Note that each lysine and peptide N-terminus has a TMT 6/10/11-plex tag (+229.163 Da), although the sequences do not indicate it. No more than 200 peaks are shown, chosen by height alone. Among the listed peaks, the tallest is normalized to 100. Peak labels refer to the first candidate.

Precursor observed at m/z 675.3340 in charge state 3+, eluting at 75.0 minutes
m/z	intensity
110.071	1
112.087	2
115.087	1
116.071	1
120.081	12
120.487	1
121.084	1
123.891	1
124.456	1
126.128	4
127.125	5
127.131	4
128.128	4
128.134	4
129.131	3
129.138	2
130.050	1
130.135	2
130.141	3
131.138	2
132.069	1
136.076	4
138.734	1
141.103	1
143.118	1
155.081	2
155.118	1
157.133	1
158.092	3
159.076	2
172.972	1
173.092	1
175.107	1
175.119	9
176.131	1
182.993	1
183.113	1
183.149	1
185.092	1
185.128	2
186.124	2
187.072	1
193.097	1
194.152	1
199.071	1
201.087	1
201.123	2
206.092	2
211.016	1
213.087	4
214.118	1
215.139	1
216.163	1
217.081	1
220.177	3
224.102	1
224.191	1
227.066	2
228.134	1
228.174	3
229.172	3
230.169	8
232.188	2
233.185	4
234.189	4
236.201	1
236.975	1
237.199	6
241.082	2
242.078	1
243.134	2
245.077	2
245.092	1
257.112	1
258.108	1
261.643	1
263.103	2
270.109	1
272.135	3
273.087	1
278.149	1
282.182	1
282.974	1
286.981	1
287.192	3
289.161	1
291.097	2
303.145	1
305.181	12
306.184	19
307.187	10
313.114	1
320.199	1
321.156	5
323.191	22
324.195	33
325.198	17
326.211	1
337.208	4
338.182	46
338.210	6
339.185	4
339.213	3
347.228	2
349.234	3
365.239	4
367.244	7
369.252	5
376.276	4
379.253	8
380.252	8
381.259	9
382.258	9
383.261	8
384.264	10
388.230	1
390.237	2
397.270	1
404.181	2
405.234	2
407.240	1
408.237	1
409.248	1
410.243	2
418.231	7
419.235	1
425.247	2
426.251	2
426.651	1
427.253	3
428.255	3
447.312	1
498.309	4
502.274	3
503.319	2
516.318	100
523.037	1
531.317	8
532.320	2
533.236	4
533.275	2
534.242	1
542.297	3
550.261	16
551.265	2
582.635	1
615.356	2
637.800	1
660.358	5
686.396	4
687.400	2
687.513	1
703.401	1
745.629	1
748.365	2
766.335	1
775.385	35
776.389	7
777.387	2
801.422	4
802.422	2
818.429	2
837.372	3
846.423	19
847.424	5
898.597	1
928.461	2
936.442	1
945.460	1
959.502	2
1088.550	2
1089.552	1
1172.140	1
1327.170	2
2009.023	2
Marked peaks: 175.119 = y1 +R, 338.182 = y2 +Y, 550.261 = y4 +PD, 766.335 = y6 +TD, 837.372 = y7 +A, 936.442 = y8 +V, 287.192 = b1 +G, 418.231 = b2 +M, 531.317 = b3 +I, 660.358 = b4 +E, 775.385 = b5 +D, 846.423 = b6 +A, 959.502 = b7 +L, 1088.550 = b8 +E, 158.092 = y1-17, 321.156 = y2-17, 390.237 = a2, 503.319 = a3, 818.429 = a6, 112.087 = immonium R-17, 136.076 = immonium Y, 230.169 = whole tag, 126.128 = tag reporter, 127.125 = tag reporter, 127.131 = tag reporter, 128.128 = tag reporter, 128.134 = tag reporter, 129.131 = tag reporter, 129.138 = tag reporter, 130.135 = tag reporter, 130.141 = tag reporter, 131.138 = tag reporter, 339.185 = y2 13C, 419.235 = b2 13C, 532.320 = b3 13C, 551.265 = y4 13C, 776.389 = b5 13C, 777.387 = b5 13C2, 847.424 = b6 13C, 1089.552 = b8 13C
Candidates, best first:
  GMIEDALEVATDPDYR [high, 99%]
Monoisotopic mass: 2022.9771 Da | Bond coverage: 13 of 15 | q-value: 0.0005 | Source protein: Coatomer subunit beta' (KIW84_058236, A0A9D4X3B1) | Taxon: Pisum sativum | Neutral mass: 2022.980 Da

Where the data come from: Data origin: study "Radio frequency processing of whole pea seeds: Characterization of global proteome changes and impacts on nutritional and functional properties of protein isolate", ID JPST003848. organism=Lathyrus oleraceus subsp. oleraceus. Experimental condition: material: seed protein isolate. For digestion, trypsin was used. Fragment spectra were generated by HCD and measured on Q Exactive.